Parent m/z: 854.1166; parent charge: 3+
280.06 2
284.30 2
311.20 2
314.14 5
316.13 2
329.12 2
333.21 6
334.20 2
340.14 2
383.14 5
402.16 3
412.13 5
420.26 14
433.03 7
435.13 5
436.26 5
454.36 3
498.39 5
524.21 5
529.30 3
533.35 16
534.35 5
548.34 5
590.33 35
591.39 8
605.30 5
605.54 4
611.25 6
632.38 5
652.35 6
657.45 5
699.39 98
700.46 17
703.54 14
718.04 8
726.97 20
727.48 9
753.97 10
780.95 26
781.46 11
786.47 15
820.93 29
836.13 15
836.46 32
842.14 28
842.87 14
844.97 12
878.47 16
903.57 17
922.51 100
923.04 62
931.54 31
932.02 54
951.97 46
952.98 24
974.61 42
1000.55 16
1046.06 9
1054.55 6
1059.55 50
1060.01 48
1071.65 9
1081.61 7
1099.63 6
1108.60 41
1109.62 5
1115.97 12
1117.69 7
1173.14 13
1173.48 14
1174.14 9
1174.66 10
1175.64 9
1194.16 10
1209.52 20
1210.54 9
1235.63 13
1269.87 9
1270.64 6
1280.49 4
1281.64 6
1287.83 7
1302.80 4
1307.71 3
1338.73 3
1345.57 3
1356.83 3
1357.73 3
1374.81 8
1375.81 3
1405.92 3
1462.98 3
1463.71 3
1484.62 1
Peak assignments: 311.20 b(3)-18, 329.12 b(3), 699.39 y(6), 700.46 y(6) M+1, 718.04 y(14)-18^2, 726.97 y(14)^2, 780.95 b(15)^2, 878.47 a(8), 922.51 b(18)-18^2, 931.54 b(18)^2, 1000.55 y(9), 1054.55 y(10)-17, 1071.65 y(10), 1108.60 b(10) or b(21)^2, 1209.52 y(22)^2
Proposed peptides:
1. AAWVDLIHMAPVQGASTIPEQVAR (confidence 0.85)
Elemental formula: C114H182N32O33S
Calculated monoisotopic mass: 2559.3268 Da
Matched intensity: 31%
Backbone bonds with an ion: 6 of 23
Precursor neutral mass: 2559.328 Da

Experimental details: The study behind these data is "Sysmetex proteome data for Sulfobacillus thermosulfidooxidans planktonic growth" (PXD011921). Experimental condition: organism: Sulfobacillus thermosulfidooxidans; strain: DSM 9293; genome: GCF_900176145.1; material: planktonic cells. The protease here was trypsin. Instrument = LTQ Orbitrap Elite. Expect fragment mass errors of up to 0.5 m/z.